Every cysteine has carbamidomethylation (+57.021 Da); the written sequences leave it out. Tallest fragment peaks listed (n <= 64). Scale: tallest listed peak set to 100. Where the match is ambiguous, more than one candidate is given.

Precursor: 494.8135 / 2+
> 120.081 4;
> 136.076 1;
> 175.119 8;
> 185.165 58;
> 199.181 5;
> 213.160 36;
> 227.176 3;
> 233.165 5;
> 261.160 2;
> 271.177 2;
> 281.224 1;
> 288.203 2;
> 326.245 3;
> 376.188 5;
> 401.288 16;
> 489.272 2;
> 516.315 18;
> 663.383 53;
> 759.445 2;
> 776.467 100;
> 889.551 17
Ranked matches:
* VLLFDLLR [0.99]
Theoretical neutral mass: 987.6117 Da
Protein's organism: Vibrio cholerae
Precursor neutral mass: 987.612 Da
Annotation: 776.467 y6 | 185.165 a2 | 663.383 y5 | 213.160 b2 | 516.315 y4 | 889.551 y7 | 401.288 y3 | 175.119 y1 | 199.181 internal LL-CO | 233.165 internal LF-CO | 376.188 internal LFD | 120.081 imm. F | 326.245 b3 | 227.176 internal LL | 271.177 y2-NH3 | 288.203 y2 | 489.272 internal LLFD | 261.160 internal LF | 759.445 y6-NH3

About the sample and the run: This one is from Vibrio cholerae O1 biovar El Tor str. N16961. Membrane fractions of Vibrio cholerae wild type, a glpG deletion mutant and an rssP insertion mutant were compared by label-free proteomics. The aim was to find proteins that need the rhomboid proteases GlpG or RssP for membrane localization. Cells lysed by French Press, membranes pelleted by ultracentrifugation, SDS-PAGE gel cut into 10 bands, in-gel trypsin digestion, nanoLC-MS/MS on Orbitrap Fusion Lumos, data-dependent acquisition. Experimental condition: strain: N16961; material: membrane fraction; fraction: gel band 10. Cleaved with trypsin. Instrument used: Orbitrap Fusion Lumos.